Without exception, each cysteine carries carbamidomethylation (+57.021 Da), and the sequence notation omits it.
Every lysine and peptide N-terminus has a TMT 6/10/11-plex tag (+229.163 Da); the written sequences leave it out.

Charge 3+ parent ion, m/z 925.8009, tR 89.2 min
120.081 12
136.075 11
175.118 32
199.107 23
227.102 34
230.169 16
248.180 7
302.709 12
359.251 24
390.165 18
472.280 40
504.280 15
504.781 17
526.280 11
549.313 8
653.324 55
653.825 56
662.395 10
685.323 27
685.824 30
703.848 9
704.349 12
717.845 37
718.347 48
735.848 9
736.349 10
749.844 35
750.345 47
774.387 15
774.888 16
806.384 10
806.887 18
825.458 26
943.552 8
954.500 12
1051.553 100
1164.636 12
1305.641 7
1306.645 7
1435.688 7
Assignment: RVFIM[Oxidation]DSCDELIPEYLNFIR
Confidence in the match: 0.99
Modified residues: oxidation on M5; Precursor mass error: -6.0 ppm; Intensity explained: 54%; Protein's organism: Mus musculus; Measured neutral mass: 2774.381 Da
Fragment ions: imm. F at 120.081, imm. Y at 136.075, y1+ at 175.118, tag ion at 230.169, internal PEY at 390.165, b6++ at 504.280, b6++ iso1 at 504.781, y8++ at 526.280, y4+ at 549.313, y5+ at 662.395, b9++ at 685.323, b9++ iso1 at 685.824, b10++ at 749.844, b10++ iso1 at 750.345, b11++ at 806.384, b11++ iso1 at 806.887, y6+ at 825.458, b6-CH4SO+ at 943.552, y7+ at 954.500, y8+ at 1051.553, y9+ at 1164.636, b9-CH4SO+ at 1305.641, b9-CH4SO+ iso1 at 1306.645

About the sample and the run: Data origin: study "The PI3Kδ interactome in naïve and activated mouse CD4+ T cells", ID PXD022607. Biological source: Mus musculus. Affinity purification of biotin-tagged PI3K p110δ from primary mouse CD4+ T cells, compared with control purifications from BirA-only mice, identifies the p110δ interactome. Purifications from unstimulated and TCR-stimulated cells were compared, and the interactome of naïve CD4+ T cells was compared with that of IL-2-expanded T cell blasts. Three independent experiments were TMT10plex-labelled and pooled. Sample conditions: material: CD4+ T cell blasts; extract: streptavidin affinity purification; mixed: p110δ-AviTag vs control pull-down, unstimulated vs TCR-stimulated. The digestion used trypsin. For these measurements the instrument was Q Exactive Plus and fragmentation was done by HCD.